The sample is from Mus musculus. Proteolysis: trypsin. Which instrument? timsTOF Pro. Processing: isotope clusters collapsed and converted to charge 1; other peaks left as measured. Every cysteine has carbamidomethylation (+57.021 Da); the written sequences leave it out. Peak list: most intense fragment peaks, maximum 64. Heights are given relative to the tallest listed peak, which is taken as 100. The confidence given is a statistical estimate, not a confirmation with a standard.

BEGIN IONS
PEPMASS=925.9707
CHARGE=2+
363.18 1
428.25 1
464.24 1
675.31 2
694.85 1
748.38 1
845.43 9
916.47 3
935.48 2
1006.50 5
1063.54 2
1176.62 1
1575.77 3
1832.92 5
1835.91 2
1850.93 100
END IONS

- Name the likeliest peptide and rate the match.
  KLGESCIFAPANVTSEK
Confidence in the match: confident, 99%
Competing matches: none in contention

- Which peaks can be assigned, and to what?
  363.18: y3 +SEK, 464.24: y4 +T, 748.38: y7 +ANV, 845.43: y8 +P, 916.47: y9 +A, 1063.54: y10 +F, 1176.62: y11 +I, 428.25: b4, 675.31: b6 +SC, 935.48: b8 +IF, 1006.50: b9 +A, 1575.77: b15, 1850.93: p

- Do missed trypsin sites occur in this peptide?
  The number of missed sites is 1: after K1.

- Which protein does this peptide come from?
  3-hydroxyacyl-CoA dehydrogenase type-2 (Hsd17b10, O08756), residues 53 to 69.

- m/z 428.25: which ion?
  Identity of m/z 428.25: b4 - the first 4 residues (KLGE), charge 1+.

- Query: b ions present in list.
  b4, b6, b8, b9 and b15.